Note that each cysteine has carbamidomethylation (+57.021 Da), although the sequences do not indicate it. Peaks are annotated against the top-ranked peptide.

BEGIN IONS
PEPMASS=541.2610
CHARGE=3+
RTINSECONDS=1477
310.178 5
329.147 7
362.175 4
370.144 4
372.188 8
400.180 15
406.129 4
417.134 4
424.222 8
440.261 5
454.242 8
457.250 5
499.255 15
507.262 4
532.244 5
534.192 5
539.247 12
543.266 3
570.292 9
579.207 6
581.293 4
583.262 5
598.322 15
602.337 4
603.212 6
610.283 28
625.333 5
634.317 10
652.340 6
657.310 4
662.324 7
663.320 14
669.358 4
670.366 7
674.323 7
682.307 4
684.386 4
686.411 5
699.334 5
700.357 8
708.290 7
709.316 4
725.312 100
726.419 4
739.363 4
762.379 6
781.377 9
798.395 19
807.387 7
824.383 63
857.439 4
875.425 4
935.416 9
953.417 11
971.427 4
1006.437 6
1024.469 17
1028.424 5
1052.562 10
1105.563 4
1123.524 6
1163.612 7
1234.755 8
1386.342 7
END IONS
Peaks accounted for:
- 310.178: y2
- 424.222: y3
- 539.247: y4
- 610.283: y5
- 725.312: y6
- 824.383: y7
- 953.417: y8
- 1024.469: y9
- 1123.524: y10
- 400.180: b4
- 499.255: b5
- 598.322: b6
- 669.358: b7
- 798.395: b8
- 708.290: y6-NH3
- 935.416: y8-H2O
- 1006.437: y9-H2O
- 581.293: b6-NH3
- 652.340: b7-NH3
- 781.377: b8-NH3
- 372.188: a4
- 329.147: internal-DNV
Top candidate: ADNVVVAEVDADNYK
Estimated confidence: very high, 99%
PTMs: none
Calculated monoisotopic mass: 1620.7631 Da
Mass error: -1.2 ppm
Share of listed intensity explained: 61%
Cleavages seen: 10 of 14
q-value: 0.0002
Measured neutral mass: 1620.761 Da
Residues the ladder does not order: A1-V4, Y14-K15

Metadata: The biological material was derived from Phytophthora nicotianae. The sample: material: zoospore flagella membrane fraction; time: zoospore stage; medium: V8 liquid medium, then 2% water agar for 7 days, zoospores released in water; extract: membrane-enriched (Mem-PER), SDS-PAGE gel band in-gel tryptic digest. The digest was prepared with trypsin. Instrument | timsTOF Pro.